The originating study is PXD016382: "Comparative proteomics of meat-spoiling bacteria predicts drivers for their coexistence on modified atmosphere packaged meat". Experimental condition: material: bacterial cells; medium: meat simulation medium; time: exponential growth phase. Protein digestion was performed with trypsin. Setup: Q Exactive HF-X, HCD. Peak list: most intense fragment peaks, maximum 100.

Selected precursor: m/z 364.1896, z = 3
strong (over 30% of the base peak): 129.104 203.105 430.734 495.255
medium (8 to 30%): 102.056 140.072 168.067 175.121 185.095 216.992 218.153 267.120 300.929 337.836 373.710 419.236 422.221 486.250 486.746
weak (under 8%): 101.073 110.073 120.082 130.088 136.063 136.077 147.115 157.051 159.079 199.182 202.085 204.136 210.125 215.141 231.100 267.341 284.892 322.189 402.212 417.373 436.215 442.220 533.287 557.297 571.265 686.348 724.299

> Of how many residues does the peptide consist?
The peptide has 9 residues.

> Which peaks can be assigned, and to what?
102.06 immonium E; 120.08 immonium F; 175.12 y(1); 203.11 a(2); 210.13 y(3) 2+; 231.10 b(2); 322.19 y(2); 373.71 y(6) 2+; 402.21 y(3)-NH3; 422.22 y(7)-NH3 2+; 430.73 y(7) 2+; 442.22 internal NGRN; 486.25 y(8)-H2O 2+; 486.75 y(8)-NH3 2+; 495.26 y(8) 2+; 533.29 y(4)

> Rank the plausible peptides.
TENGRNPFR (confidence 99%)

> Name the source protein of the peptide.
NADH:ubiquinone reductase (non-electrogenic) (KII88_06460, A0AB35G001, Leuconostoc gelidum), residues 414 to 422 (other genes whose proteins hold it: 1).

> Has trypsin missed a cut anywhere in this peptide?
Missed after R5; count 1.

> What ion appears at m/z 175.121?
The peak at m/z 175.121 comes from y(1), that is, the last residue (R), charge 1+.